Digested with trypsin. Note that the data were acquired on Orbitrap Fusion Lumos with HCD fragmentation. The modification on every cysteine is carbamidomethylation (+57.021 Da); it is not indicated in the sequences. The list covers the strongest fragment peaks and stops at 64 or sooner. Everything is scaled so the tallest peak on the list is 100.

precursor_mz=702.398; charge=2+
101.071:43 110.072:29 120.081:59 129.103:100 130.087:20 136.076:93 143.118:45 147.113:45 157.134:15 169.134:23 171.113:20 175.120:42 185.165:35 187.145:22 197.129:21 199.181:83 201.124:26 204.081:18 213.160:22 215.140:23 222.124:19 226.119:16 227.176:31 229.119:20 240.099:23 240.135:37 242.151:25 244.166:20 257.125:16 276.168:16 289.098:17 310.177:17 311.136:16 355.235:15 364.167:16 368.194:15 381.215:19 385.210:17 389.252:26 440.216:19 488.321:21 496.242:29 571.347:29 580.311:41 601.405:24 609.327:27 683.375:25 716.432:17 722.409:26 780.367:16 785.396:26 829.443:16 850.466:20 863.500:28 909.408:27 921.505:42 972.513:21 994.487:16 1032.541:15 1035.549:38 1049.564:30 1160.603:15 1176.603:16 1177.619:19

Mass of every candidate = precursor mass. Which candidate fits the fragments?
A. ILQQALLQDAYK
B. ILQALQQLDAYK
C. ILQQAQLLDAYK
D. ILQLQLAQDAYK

C

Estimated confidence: 99%
Fragment ions: 101.071 Q immonium, 129.103 y1-H2O, 130.087 y1-NH3, 136.076 Y immonium, 147.113 y1, 199.181 a2, 227.176 b2, 310.177 y2, 355.235 b3, 381.215 y3, 496.242 y4, 580.311 y10-H2O^2+, 609.327 y5, 722.409 y6, 850.466 y7, 921.505 y8, 1032.541 y9-NH3, 1049.564 y9, 1160.603 y10-NH3, 1177.619 y10